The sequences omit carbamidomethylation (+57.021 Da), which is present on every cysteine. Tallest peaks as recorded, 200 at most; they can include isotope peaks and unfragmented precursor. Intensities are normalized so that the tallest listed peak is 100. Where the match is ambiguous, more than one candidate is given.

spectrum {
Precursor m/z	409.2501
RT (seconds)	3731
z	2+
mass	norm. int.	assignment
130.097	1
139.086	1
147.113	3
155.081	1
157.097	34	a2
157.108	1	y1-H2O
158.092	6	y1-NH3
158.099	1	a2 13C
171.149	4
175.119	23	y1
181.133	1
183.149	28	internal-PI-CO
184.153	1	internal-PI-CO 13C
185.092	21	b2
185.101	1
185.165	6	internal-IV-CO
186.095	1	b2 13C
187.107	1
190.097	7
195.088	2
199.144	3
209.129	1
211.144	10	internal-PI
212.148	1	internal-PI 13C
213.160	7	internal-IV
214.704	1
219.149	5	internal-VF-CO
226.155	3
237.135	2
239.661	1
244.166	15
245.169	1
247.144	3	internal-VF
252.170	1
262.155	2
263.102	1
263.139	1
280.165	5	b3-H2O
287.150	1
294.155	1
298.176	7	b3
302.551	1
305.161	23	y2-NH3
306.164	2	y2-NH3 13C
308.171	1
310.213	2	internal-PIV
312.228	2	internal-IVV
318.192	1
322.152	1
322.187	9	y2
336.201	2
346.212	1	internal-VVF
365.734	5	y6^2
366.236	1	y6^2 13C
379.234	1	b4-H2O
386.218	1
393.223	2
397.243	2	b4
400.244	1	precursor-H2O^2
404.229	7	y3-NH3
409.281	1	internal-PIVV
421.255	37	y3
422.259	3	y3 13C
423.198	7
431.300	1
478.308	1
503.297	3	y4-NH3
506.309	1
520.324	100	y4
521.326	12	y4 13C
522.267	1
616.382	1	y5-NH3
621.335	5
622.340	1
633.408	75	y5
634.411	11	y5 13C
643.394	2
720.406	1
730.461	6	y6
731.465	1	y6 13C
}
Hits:
#1 SPIVVFR - 0.99
Elemental formula: C39H64N10O9; Calculated monoisotopic mass: 816.4858 Da; Precursor mass error: -0.2 ppm; Matched intensity: 86%; Backbone bonds with an ion: 6 of 6; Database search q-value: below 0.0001; Organism: Cajanus cajan; Order not shown by the fragments: none
Likely co-fragmented peptide: VVHGIDVFDPK (3+, m/z 409.22): 147.113: y1, 199.144: b2, 244.166: y2, 336.201: b3, 393.223: b4, 506.309: b5, 621.335: b6, 720.406: b7

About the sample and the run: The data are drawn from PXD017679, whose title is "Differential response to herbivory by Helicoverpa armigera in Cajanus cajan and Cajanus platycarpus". Taxonomy: Cajanus cajan. Recorded for this sample: material: leaf. Protein cleavage by trypsin. Data acquired on Q Exactive HF.